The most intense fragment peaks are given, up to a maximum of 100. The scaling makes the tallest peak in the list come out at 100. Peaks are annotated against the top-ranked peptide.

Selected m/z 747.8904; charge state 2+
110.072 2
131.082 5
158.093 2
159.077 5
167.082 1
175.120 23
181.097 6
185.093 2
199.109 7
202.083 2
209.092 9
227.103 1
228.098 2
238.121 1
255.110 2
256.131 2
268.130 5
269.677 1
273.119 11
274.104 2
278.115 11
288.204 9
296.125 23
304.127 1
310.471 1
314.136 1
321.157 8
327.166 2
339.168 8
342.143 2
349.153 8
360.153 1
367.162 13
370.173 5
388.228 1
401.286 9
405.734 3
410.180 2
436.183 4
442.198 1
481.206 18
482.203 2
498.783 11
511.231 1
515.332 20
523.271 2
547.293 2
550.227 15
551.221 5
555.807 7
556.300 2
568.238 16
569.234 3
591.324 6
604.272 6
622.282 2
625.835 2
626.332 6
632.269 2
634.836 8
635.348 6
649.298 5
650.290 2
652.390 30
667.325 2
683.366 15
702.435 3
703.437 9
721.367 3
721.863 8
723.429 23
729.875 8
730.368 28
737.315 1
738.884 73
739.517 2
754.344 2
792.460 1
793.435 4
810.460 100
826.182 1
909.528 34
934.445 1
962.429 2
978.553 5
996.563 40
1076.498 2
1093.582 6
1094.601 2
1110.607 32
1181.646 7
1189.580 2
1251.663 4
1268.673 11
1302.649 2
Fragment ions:
imm(H): 110.072
internal SA-CO: 131.082
y(1)-NH3: 158.093
internal SA: 159.077
internal PS-H2O: 167.082
y(1): 175.120
internal PS: 185.093
a(2): 199.109
internal NS: 202.083
b(2)-H2O: 209.092
b(2): 227.103
internal PSA-H2O: 238.121
internal SAN-H2O: 255.110
internal PSA: 256.131
internal SAN: 273.119
y(2): 288.204
b(3)-H2O: 296.125
b(3): 314.136
internal SANS: 360.153
b(4)-H2O: 367.162
internal PSAN: 370.173
y(3): 401.286
y(7)++: 405.734
internal SAHN: 410.180
b(5)-H2O: 481.206
y(9)++: 498.783
y(4): 515.332
y(10)-NH3++: 547.293
y(10)++: 555.807
b(6)-H2O: 568.238
y(11)++: 591.324
y(12)-H2O++: 625.835
y(12)-NH3++: 626.332
y(12)++: 634.836
y(5): 652.390
y(13)++: 683.366
y(6): 723.429
p-H2O++: 738.884
b(8)-H2O: 754.344
y(7)-NH3: 793.435
y(7): 810.460
y(8): 909.528
b(10)-H2O: 962.429
y(9)-H2O: 978.553
y(9): 996.563
y(10)-NH3: 1093.582
y(10): 1110.607
y(11): 1181.646
y(12): 1268.673
b(13)-H2O: 1302.649
Peptide: EPSANSVSAHNLLR - 0.99
Chemical formula: C62H103N21O22
Theoretical neutral mass: 1493.7587 Da
Protein's organism: Homo sapiens
Stretches of unproven order: none

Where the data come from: Sample origin: Homo sapiens. MS2 fragmentation method: HCD.